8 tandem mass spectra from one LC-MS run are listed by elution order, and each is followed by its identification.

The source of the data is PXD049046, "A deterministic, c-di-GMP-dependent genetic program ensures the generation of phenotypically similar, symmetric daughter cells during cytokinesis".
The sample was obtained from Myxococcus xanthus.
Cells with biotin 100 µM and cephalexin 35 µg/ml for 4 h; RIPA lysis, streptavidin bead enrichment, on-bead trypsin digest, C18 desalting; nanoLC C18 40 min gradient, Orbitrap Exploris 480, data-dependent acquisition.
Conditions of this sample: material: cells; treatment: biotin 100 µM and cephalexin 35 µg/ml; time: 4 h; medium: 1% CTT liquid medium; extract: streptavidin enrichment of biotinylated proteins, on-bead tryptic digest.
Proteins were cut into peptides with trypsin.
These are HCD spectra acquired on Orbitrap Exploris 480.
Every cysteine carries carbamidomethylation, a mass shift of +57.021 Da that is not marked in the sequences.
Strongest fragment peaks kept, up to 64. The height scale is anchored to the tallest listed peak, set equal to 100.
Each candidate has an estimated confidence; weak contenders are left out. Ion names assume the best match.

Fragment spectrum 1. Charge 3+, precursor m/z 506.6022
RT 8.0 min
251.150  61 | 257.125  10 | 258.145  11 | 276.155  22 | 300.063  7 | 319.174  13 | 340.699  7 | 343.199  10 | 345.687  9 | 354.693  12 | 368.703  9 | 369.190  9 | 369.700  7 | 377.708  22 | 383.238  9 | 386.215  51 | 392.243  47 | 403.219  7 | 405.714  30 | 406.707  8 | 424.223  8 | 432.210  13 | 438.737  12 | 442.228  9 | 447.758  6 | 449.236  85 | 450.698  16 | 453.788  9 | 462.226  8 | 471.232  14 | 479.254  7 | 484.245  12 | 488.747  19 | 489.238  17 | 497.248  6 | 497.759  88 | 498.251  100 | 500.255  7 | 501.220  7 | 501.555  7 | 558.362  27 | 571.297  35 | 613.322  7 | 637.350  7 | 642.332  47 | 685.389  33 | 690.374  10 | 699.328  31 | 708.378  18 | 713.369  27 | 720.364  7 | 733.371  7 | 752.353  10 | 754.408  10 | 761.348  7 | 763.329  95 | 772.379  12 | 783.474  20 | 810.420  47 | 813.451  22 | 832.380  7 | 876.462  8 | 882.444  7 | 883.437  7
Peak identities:
386.215  y3 +PNR
571.297  y5 +GQ
642.332  y6 +A
713.369  y7 +A
810.420  y8 +P
405.714  y8²⁺
319.174  b6²⁺
708.378  b7 +A
354.693  b7²⁺
403.219  b8²⁺ +P
876.462  b9 +A
438.737  b9²⁺
369.190  y3-NH3
497.248  y4-NH3
690.374  b7-H2O
345.687  b7-H2O²⁺
257.125  internal AGQ
Possible peptides: {"AKQAHTAPAAGQPNR": 0.90}

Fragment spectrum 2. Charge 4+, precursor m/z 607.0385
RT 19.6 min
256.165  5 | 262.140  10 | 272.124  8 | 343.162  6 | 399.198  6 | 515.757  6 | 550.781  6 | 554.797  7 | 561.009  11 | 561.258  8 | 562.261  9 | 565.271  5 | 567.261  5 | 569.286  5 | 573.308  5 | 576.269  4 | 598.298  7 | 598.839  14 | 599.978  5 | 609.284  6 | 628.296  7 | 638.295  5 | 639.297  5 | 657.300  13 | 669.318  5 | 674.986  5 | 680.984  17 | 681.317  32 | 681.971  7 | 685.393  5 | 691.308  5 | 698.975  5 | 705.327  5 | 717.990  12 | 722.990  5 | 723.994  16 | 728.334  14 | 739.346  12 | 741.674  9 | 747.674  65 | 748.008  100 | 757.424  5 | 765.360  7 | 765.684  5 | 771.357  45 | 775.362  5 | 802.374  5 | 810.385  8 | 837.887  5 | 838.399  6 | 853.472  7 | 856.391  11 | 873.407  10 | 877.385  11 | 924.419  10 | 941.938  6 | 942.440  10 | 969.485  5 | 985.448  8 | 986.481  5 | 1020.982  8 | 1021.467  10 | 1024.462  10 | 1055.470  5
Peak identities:
262.140  y2 +DK
399.198  y3 +H
562.261  y4 +Y
691.308  y5 +E
877.385  y6 +W
1024.462  y7 +F
669.318  y10²⁺ +QGK
802.374  y12²⁺ +HE
837.887  y13²⁺ +A
873.407  y14²⁺ +A
941.938  y15²⁺ +H
628.296  y15³⁺
985.448  y16²⁺ +S
657.300  y16³⁺
1020.982  y17²⁺ +A
680.984  y17³⁺
723.994  y18³⁺ +E
747.674  y19³⁺ +A
561.009  y19⁴⁺
771.357  y20³⁺ +A
256.165  b3 +LAA
272.124  internal AAE
343.162  internal AAEA
561.258  y19⁴⁺+i
681.317  y17³⁺+i
748.008  y19³⁺+i
942.440  y15²⁺+i
Possible peptides: {"LAAEASHAAHEQGKFWEYHDK": 0.99}
Probably co-isolated: SAMNAFMDAQK/2 at m/z 607.27, with y6 739.346, y7 810.385, y8 924.419, y9 1055.470

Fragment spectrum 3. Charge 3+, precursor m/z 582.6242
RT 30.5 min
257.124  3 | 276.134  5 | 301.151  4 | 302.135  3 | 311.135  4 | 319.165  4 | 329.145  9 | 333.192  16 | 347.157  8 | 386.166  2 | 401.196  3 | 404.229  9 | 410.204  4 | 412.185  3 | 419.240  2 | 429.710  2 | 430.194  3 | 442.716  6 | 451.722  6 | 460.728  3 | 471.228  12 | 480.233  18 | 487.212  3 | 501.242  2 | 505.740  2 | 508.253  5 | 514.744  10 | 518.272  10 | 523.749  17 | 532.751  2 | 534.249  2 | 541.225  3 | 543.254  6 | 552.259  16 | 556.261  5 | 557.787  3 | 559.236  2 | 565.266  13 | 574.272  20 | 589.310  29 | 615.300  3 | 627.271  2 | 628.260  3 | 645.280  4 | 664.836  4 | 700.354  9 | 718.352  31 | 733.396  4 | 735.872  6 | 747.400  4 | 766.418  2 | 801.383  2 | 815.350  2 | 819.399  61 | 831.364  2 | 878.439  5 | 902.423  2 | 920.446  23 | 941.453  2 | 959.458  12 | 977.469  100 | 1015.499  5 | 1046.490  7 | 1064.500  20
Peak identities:
747.400  y7
878.439  y8 +M
1015.499  y9 +H
508.253  y9²⁺
557.787  y10²⁺ +V
615.300  y11²⁺ +D
664.836  y12²⁺ +V
700.354  y13²⁺ +A
735.872  y14²⁺ +A
276.134  b3 +AGF
Possible peptides: {"AGFAAVDVHMSDILSGR": 0.90}

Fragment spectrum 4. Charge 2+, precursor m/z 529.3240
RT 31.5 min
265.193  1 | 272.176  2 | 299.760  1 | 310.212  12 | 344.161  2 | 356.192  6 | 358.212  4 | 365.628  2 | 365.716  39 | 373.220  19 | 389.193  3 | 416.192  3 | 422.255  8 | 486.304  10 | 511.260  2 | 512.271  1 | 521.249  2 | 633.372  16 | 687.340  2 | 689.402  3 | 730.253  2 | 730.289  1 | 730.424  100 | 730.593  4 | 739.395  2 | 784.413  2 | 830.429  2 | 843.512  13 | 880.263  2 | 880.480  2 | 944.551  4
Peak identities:
373.220  y3 +PTR
486.304  y4 +I
633.372  y5 +F
730.424  y6 +P
365.716  y6²⁺
843.512  y7 +L
422.255  y7²⁺
944.551  y8 +T
356.192  y3-NH3
310.212  b3-H2O
358.212  internal LPF
Possible peptides: {"LTLPFIPTR": 0.99}

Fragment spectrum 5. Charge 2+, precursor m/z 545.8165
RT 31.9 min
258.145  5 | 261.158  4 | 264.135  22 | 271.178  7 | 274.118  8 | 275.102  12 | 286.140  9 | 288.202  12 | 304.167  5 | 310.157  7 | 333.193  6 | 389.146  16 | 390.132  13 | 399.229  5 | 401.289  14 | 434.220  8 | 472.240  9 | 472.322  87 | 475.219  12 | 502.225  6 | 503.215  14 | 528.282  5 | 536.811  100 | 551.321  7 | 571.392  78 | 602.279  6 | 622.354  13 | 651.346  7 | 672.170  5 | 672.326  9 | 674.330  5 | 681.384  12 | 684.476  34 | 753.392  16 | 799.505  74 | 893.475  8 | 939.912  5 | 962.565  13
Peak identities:
288.202  y2 +LR
401.289  y3 +L
472.322  y4 +A
571.392  y5 +V
684.476  y6 +L
799.505  y7 +D
962.565  y8 +Y
271.178  y2-NH3
274.118  b2-H2O
275.102  b2-NH3
389.146  b3-H2O
390.132  b3-NH3
502.225  b4-H2O
503.215  b4-NH3
602.279  b5-NH3
264.135  a2
536.811  precursor-H2O²⁺
Possible peptides: {"QYDLVALLR": 0.99}

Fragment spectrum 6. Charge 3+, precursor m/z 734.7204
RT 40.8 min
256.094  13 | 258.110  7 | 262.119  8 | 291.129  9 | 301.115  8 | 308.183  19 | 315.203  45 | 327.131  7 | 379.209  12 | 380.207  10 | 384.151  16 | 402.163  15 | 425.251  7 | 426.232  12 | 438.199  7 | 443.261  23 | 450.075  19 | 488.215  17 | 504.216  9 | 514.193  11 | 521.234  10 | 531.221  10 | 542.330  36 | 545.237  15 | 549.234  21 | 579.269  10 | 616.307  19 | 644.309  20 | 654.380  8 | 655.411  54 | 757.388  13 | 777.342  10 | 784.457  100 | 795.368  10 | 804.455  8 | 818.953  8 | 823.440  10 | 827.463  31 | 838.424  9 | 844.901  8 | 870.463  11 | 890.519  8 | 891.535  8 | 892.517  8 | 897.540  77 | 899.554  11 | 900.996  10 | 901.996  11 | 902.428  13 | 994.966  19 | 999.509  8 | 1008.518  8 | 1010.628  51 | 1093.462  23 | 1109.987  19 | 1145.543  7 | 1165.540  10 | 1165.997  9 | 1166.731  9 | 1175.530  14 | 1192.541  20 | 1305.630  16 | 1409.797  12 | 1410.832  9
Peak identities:
315.203  y3 +APK
443.261  y4 +Q
542.330  y5 +V
655.411  y6 +L
784.457  y7 +E
897.540  y8 +I
1010.628  y9 +L
1166.731  y11 +GV
1409.797  y14 +GGE
827.463  y16²⁺ +PF
900.996  y17²⁺ +F
402.163  b4
549.234  b5 +F
1093.462  b11
1192.541  b12 +V
1305.630  b13 +L
425.251  y4-H2O
426.232  y4-NH3
818.953  y16-NH3²⁺
256.094  b3-H2O
384.151  b4-H2O
531.221  b5-H2O
521.234  a5
258.110  internal EQ
262.119  internal FGG
301.115  internal GGEG
488.215  internal PFGGE
545.237  internal PFGGEG
Possible peptides: {"GSEQFPFGGEGVLIELVQAPK": 0.99}

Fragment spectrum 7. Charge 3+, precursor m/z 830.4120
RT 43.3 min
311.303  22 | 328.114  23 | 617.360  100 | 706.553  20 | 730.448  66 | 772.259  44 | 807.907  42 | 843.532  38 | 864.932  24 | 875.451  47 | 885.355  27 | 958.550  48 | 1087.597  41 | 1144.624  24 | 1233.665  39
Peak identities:
617.360  y5
730.448  y6 +I
843.532  y7 +L
958.550  y8 +D
1087.597  y9 +E
807.907  y14²⁺
875.451  b8
328.114  internal PDD
Possible peptides: {"EVGFTVELPDDEAEDLITEVLR": 0.90}

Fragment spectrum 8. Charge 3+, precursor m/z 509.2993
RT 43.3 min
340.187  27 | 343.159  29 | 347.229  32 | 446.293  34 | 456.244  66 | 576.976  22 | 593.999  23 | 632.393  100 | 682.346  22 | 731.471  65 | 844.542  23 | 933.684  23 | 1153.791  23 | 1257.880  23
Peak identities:
347.229  y3 +LSK
446.293  y4 +V
632.393  y6 +SV
731.471  y7 +V
844.542  y8 +I
343.159  b4
456.244  b5 +I
682.346  b7 +PE
340.187  internal IPE
Possible peptides: {"AGDVIPEIVSVVLSK": 0.99}